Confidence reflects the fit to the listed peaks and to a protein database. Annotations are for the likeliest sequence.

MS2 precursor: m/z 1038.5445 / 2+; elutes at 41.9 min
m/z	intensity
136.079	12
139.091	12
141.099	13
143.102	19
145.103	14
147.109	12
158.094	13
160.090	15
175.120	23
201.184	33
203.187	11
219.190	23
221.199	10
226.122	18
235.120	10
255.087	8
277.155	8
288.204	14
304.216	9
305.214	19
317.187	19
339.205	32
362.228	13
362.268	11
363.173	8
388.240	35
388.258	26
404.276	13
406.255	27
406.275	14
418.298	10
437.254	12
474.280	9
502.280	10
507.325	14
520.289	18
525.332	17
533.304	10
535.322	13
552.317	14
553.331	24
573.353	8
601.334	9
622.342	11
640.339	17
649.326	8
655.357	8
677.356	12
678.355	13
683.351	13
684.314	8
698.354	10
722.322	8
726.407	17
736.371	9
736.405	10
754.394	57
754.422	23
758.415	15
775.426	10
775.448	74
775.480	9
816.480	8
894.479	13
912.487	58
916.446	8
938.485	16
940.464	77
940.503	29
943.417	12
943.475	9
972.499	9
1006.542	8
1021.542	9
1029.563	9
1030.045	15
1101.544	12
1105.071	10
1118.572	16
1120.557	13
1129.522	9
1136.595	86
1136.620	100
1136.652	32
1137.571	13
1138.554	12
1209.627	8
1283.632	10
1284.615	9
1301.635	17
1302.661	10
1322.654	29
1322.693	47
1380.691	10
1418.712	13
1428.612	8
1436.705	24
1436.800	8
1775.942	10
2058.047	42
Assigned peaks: 1136.62 -> y9, 775.45 -> y6, 754.39 -> b4, 1322.69 -> y10, 339.21 -> int. PQL, 406.26 -> b1, 553.33 -> b2, 1436.71 -> y11, 175.12 -> y1, 305.21 -> tag ion, 520.29 -> y8^2, 525.33 -> a2, 726.41 -> a4, 1301.64 -> b8, 758.42 -> y6-NH3, 1030.05 -> prec-NH3^2, 1418.71 -> y11-H2O, 1120.56 -> b7-H2O, 535.32 -> b2-H2O, 158.09 -> y1-NH3, 437.25 -> y3, 622.34 -> b3-H2O, 1283.63 -> b8-H2O, 1380.69 -> b9-H2O, 533.30 -> y4-NH3, 736.41 -> b4-H2O, 1021.54 -> y8-H2O, 1284.62 -> b8-NH3, 601.33 -> int. PQLYV
Sequences that fit:
1. [+304.2054]-TFSNWPTYPQLYVR, very strong, 99%
Monoisotopic mass: 2075.0783 Da | Share of listed intensity explained: 37% | Cleavages seen: 9 of 13 | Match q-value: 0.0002 | Order not fixed by the main ion series: T7-Y8, P9-L11, Y12-V13

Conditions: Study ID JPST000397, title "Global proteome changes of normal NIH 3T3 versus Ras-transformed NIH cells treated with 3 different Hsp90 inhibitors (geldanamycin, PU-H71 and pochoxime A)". The analysed material came from Mus musculus. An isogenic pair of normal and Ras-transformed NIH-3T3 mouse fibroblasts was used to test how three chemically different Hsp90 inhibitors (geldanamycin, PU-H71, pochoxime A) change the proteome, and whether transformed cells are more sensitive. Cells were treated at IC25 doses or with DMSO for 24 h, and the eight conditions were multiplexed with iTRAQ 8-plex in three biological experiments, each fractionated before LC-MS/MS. Sample conditions: material: cultured fibroblast cells; time: 24 h treatment; medium: DMEM with 10% fetal bovine serum; mixed in run: normal NIH-3T3 and Ras-transformed NIH-3T3 cells treated with vehicle (DMSO), geldanamycin, PU-H71 or pochoxime A. For digestion, trypsin was used. Mass spectrometer: TripleTOF 5600.